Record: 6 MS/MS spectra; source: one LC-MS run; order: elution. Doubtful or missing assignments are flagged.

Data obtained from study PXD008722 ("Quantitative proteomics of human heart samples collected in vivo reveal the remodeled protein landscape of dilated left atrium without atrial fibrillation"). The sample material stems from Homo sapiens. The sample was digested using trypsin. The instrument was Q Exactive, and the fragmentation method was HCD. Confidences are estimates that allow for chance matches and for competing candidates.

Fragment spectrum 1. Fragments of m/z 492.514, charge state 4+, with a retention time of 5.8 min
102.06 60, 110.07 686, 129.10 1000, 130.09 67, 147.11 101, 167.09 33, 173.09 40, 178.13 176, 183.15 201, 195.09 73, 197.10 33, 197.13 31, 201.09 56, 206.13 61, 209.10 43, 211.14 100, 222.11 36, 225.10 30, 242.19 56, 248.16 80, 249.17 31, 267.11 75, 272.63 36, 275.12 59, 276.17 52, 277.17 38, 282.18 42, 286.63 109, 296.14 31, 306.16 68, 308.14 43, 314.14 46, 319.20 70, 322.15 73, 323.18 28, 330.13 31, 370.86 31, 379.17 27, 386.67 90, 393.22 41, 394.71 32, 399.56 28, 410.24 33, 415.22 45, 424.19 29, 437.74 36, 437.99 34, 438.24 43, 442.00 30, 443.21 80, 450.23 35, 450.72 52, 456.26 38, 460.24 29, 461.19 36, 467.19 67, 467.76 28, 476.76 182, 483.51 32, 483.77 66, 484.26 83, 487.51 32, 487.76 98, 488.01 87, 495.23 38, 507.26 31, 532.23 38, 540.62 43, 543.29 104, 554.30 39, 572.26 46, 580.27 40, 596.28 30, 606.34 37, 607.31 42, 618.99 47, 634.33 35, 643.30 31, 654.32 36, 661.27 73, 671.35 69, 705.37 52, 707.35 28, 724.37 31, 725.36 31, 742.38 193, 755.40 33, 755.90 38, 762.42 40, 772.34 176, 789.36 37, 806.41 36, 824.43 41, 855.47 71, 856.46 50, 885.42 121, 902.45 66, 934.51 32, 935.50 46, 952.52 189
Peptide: AQ(deam)ELEAKMKWTNLLYK
Chance of being right: 80%
Identified fragments: imm(E) = 102.06 | y1-18 = 129.10 | y1-17 = 130.09 | y1 = 147.11 | a2 = 173.09 | b2 = 201.09 | b3 = 330.13 | y9^3+ = 399.56 | a4 = 415.22 | b4 = 443.21 | precursor-18^4+ = 488.01 | b5 = 572.26 | b12-18^2+ = 707.35

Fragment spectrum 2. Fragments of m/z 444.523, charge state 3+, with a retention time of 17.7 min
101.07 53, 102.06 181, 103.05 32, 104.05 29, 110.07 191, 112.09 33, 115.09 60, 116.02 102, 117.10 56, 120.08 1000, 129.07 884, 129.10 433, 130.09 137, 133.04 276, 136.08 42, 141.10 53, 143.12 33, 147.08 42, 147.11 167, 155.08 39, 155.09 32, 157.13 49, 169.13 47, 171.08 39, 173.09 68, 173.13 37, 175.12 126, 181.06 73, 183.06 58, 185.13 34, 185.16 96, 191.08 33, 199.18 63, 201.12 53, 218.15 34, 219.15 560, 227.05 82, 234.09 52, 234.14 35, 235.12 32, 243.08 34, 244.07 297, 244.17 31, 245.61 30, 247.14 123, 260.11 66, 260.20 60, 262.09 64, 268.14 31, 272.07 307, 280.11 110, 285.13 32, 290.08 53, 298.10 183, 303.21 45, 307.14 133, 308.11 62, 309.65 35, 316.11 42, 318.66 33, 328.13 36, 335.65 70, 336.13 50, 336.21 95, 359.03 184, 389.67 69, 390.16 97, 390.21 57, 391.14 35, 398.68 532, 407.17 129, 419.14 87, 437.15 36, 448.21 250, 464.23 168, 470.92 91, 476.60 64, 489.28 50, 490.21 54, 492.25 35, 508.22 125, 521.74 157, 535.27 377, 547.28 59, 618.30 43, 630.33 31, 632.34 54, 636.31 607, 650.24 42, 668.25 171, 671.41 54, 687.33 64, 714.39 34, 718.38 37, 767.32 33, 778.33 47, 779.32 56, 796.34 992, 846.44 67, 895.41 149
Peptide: unknown

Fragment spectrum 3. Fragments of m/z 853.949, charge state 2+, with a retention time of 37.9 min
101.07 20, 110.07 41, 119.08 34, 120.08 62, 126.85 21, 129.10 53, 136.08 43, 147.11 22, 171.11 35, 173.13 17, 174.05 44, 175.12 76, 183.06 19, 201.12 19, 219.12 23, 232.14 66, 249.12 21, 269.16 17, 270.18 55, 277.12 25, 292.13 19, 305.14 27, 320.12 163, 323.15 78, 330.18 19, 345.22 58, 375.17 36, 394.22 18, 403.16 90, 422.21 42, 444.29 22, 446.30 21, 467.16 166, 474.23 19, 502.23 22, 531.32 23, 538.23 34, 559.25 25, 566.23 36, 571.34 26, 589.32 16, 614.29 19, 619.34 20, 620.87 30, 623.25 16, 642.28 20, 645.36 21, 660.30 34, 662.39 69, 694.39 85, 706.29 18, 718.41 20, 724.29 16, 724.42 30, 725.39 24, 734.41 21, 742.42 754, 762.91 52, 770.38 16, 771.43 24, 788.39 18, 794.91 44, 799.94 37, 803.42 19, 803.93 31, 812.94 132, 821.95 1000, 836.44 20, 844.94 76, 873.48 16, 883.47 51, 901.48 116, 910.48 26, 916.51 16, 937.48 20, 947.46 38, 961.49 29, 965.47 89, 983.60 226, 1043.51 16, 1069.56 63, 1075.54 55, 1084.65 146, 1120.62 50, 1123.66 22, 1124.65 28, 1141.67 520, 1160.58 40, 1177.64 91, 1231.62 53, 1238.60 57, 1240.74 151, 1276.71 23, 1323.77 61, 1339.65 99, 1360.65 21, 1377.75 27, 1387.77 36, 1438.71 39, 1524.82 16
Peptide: TW(diox)M(ox)VGTKLPNSVLGR
Chance of being right: 90%
Formula: C74H123N21O23S; Order not fixed by the main ion series: K7-L8
Identified fragments: internal LG = 171.11 | y1 = 175.12 | y2 = 232.14 | internal VLG = 270.18 | a2 = 292.13 | b2 = 320.12 | y3 = 345.22 | b3-64 = 403.16 | y4 = 444.29 | b3 = 467.16 | b8-18^2+ = 474.23 | b4-64 = 502.23 | y5 = 531.32 | a4 = 538.23 | b5-64 = 559.25 | b4 = 566.23 | y11^2+ = 571.34 | y12^2+ = 620.87 | b5 = 623.25 | y6 = 645.36 | b6-64 = 660.30 | y13-64^2+ = 662.39 | y13^2+ = 694.39 | b6-18 = 706.29 | b6 = 724.29 | y7-17 = 725.39 | y7 = 742.42 | y14-64^2+ = 771.43 | b7-64 = 788.39 | y14-17^2+ = 794.91 | y14^2+ = 803.42 | precursor-64^2+ = 821.95 | precursor-18^2+ = 844.94 | b8-64 = 901.48 | a8 = 937.48 | b8-18 = 947.46 | b8 = 965.47 | y9 = 983.60 | y10 = 1084.65 | y11-18 = 1123.66 | y11-17 = 1124.65 | y11 = 1141.67 | y12 = 1240.74 | y13-64 = 1323.77 | y13 = 1387.77

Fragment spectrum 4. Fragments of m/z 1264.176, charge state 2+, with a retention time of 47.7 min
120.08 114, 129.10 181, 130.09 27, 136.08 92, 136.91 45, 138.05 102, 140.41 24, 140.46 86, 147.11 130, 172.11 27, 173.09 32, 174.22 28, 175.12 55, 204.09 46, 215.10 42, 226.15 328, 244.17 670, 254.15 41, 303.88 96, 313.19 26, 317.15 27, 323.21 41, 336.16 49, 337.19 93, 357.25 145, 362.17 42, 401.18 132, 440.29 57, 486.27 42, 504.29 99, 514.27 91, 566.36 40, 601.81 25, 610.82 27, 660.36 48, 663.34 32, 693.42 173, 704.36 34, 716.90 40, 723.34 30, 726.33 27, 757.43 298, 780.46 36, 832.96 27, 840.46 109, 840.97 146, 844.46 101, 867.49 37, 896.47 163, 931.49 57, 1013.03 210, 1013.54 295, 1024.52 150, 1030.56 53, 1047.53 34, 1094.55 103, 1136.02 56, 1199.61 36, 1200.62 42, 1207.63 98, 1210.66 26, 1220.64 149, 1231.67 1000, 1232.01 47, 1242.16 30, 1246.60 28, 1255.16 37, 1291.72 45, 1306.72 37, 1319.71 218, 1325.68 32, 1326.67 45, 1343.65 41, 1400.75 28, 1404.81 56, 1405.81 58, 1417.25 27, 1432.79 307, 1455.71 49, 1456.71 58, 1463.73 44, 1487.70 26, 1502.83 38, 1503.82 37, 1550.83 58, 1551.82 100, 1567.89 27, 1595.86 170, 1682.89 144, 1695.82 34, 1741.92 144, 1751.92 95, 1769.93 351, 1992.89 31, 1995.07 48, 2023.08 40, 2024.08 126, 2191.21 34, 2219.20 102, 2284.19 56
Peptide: TAYLQYRQPVVIYSSPGVM(ox)LPK isolated at M+1
Chance of being right: 99%
Formula: C117H184N28O32S; Order not fixed by the main ion series: T1-A2, L4-R7, P9-V10, P16-V18
Identified fragments: y1-18 = 129.10 | y1-17 = 130.09 | imm(Y) = 136.08 | y1 = 147.11 | b2 = 173.09 | y2-18 = 226.15 | y2 = 244.17 | internal PGV = 254.15 | b3 = 336.16 | y3 = 357.25 | internal PGVM(ox) = 401.18 | y4-64 = 440.29 | y4-18 = 486.27 | y4 = 504.29 | internal PGVM(ox)L = 514.27 | b11^2+ = 660.36 | y7-64 = 693.42 | b12^2+ = 716.90 | b6-17 = 723.34 | y7 = 757.43 | y8-64 = 780.46 | y8 = 844.46 | y9-64 = 867.49 | b7 = 896.47 | y9 = 931.49 | b8 = 1024.52 | y18-18^2+ = 1030.56 | y10 = 1094.55 | y11 = 1207.63 | b10 = 1220.64 | precursor-64^2+ = 1231.67 | precursor-17^2+ = 1255.16 | a11 = 1291.72 | y12 = 1306.72 | b11 = 1319.71 | a12 = 1404.81 | a12 M+1 = 1405.81 | b12 = 1432.79 | y14 = 1502.83 | b13 = 1595.86 | b14 = 1682.89 | a15 = 1741.92 | b15-18 = 1751.92 | b15 = 1769.93 | a18 = 1995.07 | b18 = 2023.08 | b18 M+1 = 2024.08 | y19 = 2191.21 | b20-64 = 2219.20

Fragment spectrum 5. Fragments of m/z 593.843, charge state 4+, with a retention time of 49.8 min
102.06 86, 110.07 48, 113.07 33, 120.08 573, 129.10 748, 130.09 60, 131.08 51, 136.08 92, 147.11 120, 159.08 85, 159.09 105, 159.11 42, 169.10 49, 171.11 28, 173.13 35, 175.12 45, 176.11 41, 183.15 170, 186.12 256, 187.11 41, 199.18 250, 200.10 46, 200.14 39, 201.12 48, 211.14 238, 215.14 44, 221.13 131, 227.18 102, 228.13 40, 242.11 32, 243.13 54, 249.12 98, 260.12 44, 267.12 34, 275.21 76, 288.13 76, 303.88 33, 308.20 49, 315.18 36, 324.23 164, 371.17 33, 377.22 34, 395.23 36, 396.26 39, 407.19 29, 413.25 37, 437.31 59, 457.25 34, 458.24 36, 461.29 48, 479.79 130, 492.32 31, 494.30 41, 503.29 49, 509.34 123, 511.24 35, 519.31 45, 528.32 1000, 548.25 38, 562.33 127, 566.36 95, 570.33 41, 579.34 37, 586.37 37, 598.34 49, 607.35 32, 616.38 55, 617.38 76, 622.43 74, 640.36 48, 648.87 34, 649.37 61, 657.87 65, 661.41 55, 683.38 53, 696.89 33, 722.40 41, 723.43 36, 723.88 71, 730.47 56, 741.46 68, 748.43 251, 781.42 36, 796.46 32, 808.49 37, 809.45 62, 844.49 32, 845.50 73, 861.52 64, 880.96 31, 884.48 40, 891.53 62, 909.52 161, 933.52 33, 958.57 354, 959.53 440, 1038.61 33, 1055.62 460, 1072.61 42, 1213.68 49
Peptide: GKPLILEGTFTGTPPISVTWKK isolated at M+2
Chance of being right: 99%
Formula: C112H180N26O30; Order not fixed by the main ion series: G1-K2, P3-L4, E7-G8, T9-F10, G12-T13
Identified fragments: imm(E) = 102.06 | imm(F) = 120.08 | y1-18 = 129.10 | y1-17 = 130.09 | internal GT-28 = 131.08 | y1 = 147.11 | internal GT = 159.08 | imm(W) = 159.09 | internal SV-28 = 159.11 | b2-17 = 169.10 | internal IS-28 = 173.13 | internal PL-28 = 183.15 | b2 = 186.12 | internal SV = 187.11 | internal LI-28 = 199.18 | internal IS = 201.12 | internal PL = 211.14 | internal LE-28 = 215.14 | internal TF-28 = 221.13 | internal LI = 227.18 | internal TGT-18 = 242.11 | internal LE = 243.13 | internal TF = 249.12 | internal TGT = 260.12 | y2 = 275.21 | internal TW = 288.13 | internal PPI = 308.20 | internal WK = 315.18 | internal PLI = 324.23 | internal PPIS = 395.23 | b4 = 396.26 | internal GTFT = 407.19 | internal PLIL = 437.31 | y3 = 461.29 | y8^2+ = 479.79 | b5-17 = 492.32 | internal PPISV = 494.30 | b5 = 509.34 | y9-18^2+ = 519.31 | y9^2+ = 528.32 | y4 = 562.33 | b11-18^2+ = 570.33 | y11-18^2+ = 598.34 | y11^2+ = 607.35 | b6 = 622.43 | y12-18^2+ = 648.87 | b13-18^2+ = 649.37 | y12^2+ = 657.87 | y5 = 661.41 | y13-18^2+ = 722.40 | y6 = 748.43 | b8 = 808.49 | y7-17 = 844.49 | y7-17 M+1 = 845.50 | y7 = 861.52 | b9-18 = 891.53 | y8 = 958.57 | b10-18 = 1038.61 | y9 = 1055.62 | y11 = 1213.68

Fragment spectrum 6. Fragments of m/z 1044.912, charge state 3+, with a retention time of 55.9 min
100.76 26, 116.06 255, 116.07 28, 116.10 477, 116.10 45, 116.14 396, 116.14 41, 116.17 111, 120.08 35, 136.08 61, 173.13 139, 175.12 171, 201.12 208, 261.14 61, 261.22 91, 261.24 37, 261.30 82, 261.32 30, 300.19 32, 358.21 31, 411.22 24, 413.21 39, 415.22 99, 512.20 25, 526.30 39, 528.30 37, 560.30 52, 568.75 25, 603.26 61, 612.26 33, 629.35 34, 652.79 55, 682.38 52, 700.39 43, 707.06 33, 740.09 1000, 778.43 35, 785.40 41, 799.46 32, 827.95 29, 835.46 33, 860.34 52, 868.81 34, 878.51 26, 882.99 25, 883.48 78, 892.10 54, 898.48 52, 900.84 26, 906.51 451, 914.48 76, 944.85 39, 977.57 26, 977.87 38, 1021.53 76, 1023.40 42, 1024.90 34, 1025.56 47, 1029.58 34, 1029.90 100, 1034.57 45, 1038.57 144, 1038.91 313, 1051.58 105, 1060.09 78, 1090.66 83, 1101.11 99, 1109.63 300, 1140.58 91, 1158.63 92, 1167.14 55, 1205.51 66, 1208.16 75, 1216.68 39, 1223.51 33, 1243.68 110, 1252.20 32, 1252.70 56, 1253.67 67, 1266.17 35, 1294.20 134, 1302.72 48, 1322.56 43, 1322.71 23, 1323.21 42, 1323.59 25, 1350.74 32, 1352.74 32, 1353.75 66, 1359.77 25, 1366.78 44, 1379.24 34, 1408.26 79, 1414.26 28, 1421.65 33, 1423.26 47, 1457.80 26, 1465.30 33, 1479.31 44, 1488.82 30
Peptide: SLVDLTAVDVPTRQNRFEIVYNLLSLR isolated at M+1
Chance of being right: 99%
Formula: C140H231N39O42; Order not fixed by the main ion series: S1-L2, P11-R13, Q14-R16, F17-E18, Y21-N22, S25-L26
Identified fragments: imm(F) = 120.08 | imm(Y) = 136.08 | a2 = 173.13 | y1 = 175.12 | b2 = 201.12 | b3 = 300.19 | y3-17 = 358.21 | internal VDVP = 411.22 | b4 = 415.22 | b5 = 528.30 | b6 = 629.35 | b7-18 = 682.38 | b7 = 700.39 | b8 = 799.46 | y7 = 878.51 | y14^2+ = 882.99 | b16^2+ = 883.48 | b9 = 914.48 | y24^3+ = 944.85 | y8 = 977.57 | y25^3+ = 977.87 | b18^2+ = 1021.53 | precursor-18^3+ = 1038.57 | precursor-17^3+ = 1038.91 | y17-17^2+ = 1051.58 | y17^2+ = 1060.09 | y9 = 1090.66 | y18-17^2+ = 1101.11 | y18^2+ = 1109.63 | y19-17^2+ = 1158.63 | y19^2+ = 1167.14 | y20-17^2+ = 1208.16 | y20^2+ = 1216.68 | y21-17^2+ = 1243.68 | y21^2+ = 1252.20 | y21^2+ M+1 = 1252.70 | b22^2+ = 1266.17 | y22-17^2+ = 1294.20 | y22^2+ = 1302.72 | b23^2+ = 1322.71 | b23^2+ M+1 = 1323.21 | y11 = 1366.78 | b24^2+ = 1379.24 | y24-17^2+ = 1408.26 | b25-17^2+ = 1414.26 | y25-17^2+ = 1457.80 | b26^2+ = 1479.31